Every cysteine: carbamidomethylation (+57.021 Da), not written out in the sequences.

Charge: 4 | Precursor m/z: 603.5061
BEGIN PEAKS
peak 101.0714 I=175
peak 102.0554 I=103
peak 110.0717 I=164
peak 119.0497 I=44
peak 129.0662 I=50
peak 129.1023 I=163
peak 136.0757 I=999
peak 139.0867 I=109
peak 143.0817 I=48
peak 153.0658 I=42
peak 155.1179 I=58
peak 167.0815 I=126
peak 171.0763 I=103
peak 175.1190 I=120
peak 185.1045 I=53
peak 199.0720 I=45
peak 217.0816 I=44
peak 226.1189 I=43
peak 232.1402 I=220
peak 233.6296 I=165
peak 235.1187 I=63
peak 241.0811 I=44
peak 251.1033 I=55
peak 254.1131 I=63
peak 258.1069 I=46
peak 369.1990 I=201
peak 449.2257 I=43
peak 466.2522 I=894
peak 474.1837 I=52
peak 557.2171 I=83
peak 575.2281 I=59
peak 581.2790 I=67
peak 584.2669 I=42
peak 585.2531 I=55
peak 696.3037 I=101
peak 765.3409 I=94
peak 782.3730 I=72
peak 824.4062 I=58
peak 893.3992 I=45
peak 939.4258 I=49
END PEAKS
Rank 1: [+26.0157]-KGSSTDYQESM[+15.9949]DTDKDDPHGR [medium, 80%]
Marked peaks:
175.1190 y1 +R
232.1402 y2 +G
369.1990 y3 +H
185.1045 y3++
466.2522 y4 +P
233.6296 y4++
581.2790 y5 +D
696.3037 y6 +D
824.4062 y7 +K
939.4258 y8 +D
155.1179 b1 +[+26.0157]-K
765.3409 b7
893.3992 b8 +Q
449.2257 y4-NH3
584.2669 b6-H2O
585.2531 b6-NH3
199.0720 internal TD-H2O
217.0816 internal TD
235.1187 internal PH
258.1069 internal QE
474.1837 internal DKDD
101.0714 imm(Q)
102.0554 imm(E)
110.0717 imm(H)
136.0757 imm(Y)

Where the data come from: In terms of species, the sample is from Homo sapiens. The study examines how the circadian clock protein BMAL1 protects primate mesenchymal progenitor cells from aging by stabilizing heterochromatin and silencing LINE1. This dataset identifies BMAL1-interacting proteins by pull-down with BMAL1 as bait compared with a luciferase (Luc) control, followed by LC-MS/MS. Enzyme: trypsin. Spectra were acquired by HCD fragmentation; the instrument was Q Exactive.